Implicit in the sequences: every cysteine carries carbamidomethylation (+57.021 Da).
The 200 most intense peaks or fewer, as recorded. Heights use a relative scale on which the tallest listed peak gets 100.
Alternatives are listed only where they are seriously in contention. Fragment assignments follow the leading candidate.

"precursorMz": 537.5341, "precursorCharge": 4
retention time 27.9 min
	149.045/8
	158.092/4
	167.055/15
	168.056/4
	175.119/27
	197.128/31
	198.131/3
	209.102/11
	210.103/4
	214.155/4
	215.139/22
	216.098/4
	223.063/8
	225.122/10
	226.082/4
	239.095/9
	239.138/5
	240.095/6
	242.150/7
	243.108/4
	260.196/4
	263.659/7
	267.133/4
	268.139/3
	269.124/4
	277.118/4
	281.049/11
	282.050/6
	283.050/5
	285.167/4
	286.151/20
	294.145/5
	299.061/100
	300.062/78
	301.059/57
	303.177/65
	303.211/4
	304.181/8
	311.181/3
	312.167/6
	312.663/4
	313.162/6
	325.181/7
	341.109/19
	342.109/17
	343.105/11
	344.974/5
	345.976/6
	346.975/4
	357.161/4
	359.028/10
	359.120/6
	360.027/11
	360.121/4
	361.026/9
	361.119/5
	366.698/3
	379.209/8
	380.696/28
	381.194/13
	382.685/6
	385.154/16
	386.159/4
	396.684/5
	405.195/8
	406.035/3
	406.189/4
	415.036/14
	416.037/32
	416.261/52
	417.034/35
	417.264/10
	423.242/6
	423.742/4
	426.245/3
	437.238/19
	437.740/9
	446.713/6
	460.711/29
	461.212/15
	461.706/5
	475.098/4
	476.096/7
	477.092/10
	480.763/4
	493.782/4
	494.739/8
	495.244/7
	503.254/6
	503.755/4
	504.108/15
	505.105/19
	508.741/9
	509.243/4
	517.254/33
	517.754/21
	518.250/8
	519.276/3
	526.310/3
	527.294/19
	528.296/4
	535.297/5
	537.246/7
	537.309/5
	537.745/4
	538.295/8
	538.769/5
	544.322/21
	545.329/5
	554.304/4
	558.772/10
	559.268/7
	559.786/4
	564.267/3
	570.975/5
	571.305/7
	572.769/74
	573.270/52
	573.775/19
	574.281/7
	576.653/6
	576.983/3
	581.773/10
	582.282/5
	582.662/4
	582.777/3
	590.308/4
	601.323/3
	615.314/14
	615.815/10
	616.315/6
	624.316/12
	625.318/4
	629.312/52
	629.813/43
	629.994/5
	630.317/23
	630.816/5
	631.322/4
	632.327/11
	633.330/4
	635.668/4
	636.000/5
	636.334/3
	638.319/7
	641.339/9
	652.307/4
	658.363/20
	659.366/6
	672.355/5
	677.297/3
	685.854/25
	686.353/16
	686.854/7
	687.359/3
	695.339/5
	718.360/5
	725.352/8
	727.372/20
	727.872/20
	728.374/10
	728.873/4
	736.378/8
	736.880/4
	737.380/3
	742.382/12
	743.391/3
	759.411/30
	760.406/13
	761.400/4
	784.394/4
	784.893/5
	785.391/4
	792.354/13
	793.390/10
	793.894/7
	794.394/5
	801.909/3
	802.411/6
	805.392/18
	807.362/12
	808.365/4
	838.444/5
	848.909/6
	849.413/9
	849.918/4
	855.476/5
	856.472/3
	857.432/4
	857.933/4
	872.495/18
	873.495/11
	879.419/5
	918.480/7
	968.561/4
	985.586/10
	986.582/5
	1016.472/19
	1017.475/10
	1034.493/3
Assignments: y1 175.119, y2 303.177, y3 416.261, y4 544.322, y5 658.363, y6 759.411, y7 872.495, y8 985.586, y16^3 635.668, b9 1034.493, b10^2 581.773, b11^2 638.319, b14^2 802.411, y1-NH3 158.092, y2-H2O 285.167, y2-NH3 286.151, y4-H2O 526.310, y4-NH3 527.294, y5-NH3 641.339, y6-NH3 742.382, y7-NH3 855.476, y8-NH3 968.561, b2-H2O 225.122, b3-H2O 385.154, b8-H2O 879.419, b9-H2O 1016.472, b9-H2O^2 508.741, b10-H2O^2 572.769, b11-H2O^2 629.312, b12-H2O^2 685.854, b13-H2O^2 736.378, b15-H2O^2 857.432, a2 215.139, int. GPR 311.181, int. HQL 379.209, y2 iso1 304.181, b3-H2O iso1 386.159, y3 iso1 417.264, b9-H2O^2 iso1 509.243, y4-NH3 iso1 528.296, y4 iso1 545.329, b10-H2O^2 iso1 573.270, b10-H2O^2 iso2 573.775, b10-H2O^2 iso3 574.281, b11-H2O^2 iso1 629.813, b11-H2O^2 iso2 630.317, b11-H2O^2 iso3 630.816, y16^3 iso1 636.000, y16^3 iso2 636.334, y5 iso1 659.366, b12-H2O^2 iso1 686.353, b12-H2O^2 iso2 686.854, b12-H2O^2 iso3 687.359, b13-H2O^2 iso1 736.880, b13-H2O^2 iso2 737.380, y6-NH3 iso1 743.391, y7-NH3 iso1 856.472, b15-H2O^2 iso1 857.933, y7 iso1 873.495, y8 iso1 986.582, b9-H2O iso1 1017.475
Matches:
1. ELCGPRPSHQLLTNQLQR, 90%
Modified residues: only the fixed ones
Precursor error: +0.3 ppm
Explained intensity: 40%
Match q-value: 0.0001
Protein match: THO complex subunit 5 homolog (Thoc5, Q8BKT7)
Precursor neutral mass: 2146.107 Da
Order not shown by the fragments: E1-L2, C3-H9

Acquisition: The analysed material came from Mus musculus. The proteins had been digested by trypsin. MS/MS on Q Exactive, fragmentation by HCD.